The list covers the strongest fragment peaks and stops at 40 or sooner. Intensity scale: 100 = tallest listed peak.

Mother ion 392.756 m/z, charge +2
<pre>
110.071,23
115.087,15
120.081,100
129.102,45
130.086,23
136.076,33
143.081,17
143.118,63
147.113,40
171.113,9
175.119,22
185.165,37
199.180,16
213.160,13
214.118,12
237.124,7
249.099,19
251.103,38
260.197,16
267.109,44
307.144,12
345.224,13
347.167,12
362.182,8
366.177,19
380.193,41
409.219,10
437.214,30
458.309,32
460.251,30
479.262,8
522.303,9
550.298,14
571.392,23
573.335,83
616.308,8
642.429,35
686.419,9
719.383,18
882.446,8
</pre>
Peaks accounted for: 175.119 -> y1 +R, 345.224 -> y3 +AV, 458.309 -> y4 +I, 571.392 -> y5 +L, 642.429 -> y6 +A, 143.081 -> b2 +AA, 214.118 -> b3 +A, 115.087 -> a2
Potential peptides: {"AAALIAVR": 0.99}
Formula: C35H65N11O9
Theoretical neutral mass: 783.4967 Da
Matched intensity: 17%
Cleavages seen: 5 of 7
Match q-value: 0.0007
Residues whose order the peaks leave open: A6-V7

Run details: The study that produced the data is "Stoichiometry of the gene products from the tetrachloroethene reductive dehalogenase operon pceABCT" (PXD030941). The enzyme used for digestion was trypsin. The data come from Orbitrap Exploris 480.